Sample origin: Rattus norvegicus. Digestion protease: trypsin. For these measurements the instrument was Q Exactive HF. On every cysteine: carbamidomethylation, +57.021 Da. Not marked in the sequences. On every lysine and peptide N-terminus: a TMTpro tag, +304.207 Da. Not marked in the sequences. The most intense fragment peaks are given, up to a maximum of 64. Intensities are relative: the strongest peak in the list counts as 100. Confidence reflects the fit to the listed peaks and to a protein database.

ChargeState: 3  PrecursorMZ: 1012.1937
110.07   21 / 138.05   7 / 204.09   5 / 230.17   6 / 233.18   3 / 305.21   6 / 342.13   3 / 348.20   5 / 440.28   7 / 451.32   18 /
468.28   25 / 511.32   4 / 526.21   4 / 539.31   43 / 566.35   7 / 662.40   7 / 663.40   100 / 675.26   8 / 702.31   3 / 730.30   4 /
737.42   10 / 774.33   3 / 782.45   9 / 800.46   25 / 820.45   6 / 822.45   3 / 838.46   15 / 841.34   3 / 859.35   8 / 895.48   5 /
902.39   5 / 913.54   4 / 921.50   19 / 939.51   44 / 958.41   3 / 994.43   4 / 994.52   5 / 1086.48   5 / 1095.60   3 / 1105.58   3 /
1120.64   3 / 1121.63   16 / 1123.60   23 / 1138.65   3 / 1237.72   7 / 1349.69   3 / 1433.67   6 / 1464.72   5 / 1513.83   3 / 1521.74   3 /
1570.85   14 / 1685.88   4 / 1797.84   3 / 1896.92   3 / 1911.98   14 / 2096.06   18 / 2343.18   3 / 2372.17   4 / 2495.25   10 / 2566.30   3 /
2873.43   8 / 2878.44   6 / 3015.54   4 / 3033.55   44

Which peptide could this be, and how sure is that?
YAPTTTPSPEDGFEVQPLHPDK
Estimated probability: 0.99

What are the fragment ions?
451.32 y(1)
566.35 y(2)
663.40 y(3)
800.46 y(4)
913.54 y(5)
1138.65 y(7)
1237.72 y(8)
1513.83 y(10)
1570.85 y(11)
1685.88 y(12)
1911.98 y(14)
2096.06 y(16)
468.28 b(1)
539.31 b(2)
737.42 b(4)
838.46 b(5)
939.51 b(6)
1123.60 b(8)
1349.69 b(10)
1464.72 b(11)
1521.74 b(12)
1797.84 b(14)
1896.92 b(15)
2372.17 b(19)
782.45 y(4)-H2O
1120.64 y(7)-H2O
1121.63 y(7)-NH3
820.45 b(5)-H2O
921.50 b(6)-H2O
1105.58 b(8)-H2O
440.28 a(1)
511.32 a(2)
1095.60 a(8)
342.13 PED internal
348.20 PLH internal
526.21 PSPED internal
675.26 PEDGFE internal
110.07 imm H
305.21 tag ion